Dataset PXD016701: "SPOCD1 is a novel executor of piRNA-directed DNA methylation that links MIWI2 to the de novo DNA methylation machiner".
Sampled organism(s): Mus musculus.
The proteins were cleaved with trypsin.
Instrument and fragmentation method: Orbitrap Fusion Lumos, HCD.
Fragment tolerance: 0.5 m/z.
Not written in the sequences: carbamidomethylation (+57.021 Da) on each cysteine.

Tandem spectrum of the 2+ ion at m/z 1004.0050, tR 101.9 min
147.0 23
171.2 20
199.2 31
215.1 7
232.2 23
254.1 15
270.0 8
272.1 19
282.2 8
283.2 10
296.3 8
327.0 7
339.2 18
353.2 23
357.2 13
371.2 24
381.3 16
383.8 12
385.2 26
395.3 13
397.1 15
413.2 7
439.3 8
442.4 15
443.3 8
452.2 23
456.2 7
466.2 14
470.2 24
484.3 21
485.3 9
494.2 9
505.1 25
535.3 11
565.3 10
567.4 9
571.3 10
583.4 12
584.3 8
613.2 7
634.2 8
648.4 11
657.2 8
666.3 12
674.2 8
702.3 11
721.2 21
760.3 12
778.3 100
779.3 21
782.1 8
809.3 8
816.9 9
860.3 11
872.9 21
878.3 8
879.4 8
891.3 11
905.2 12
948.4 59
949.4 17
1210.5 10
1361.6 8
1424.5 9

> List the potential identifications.
1. VVASLLTLM[Oxidation]DGIGSEGSEGR, 0.99

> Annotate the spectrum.
y8: 778.3
y10: 948.4
b2: 199.2
y5: 505.1
b5: 470.2
y2: 232.2
b5-H2O: 452.2
y7: 721.2
y8 iso1: 779.3
a2: 171.2
b4-H2O: 339.2
y10 iso1: 949.4
b4: 357.2
y8-H2O or y15-H2O(2+): 760.3
b7-H2O: 666.3
b6: 583.4
y9: 891.3
b6-H2O: 565.3
y12: 1210.5
y14: 1424.5
y6: 634.2
b3: 270.0
y2-NH3: 215.1

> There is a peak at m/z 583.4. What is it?
What appears at m/z 583.4 is b6, namely the first 6 residues (VVASLL), charge 1+.

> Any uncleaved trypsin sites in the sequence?
No missed cleavages.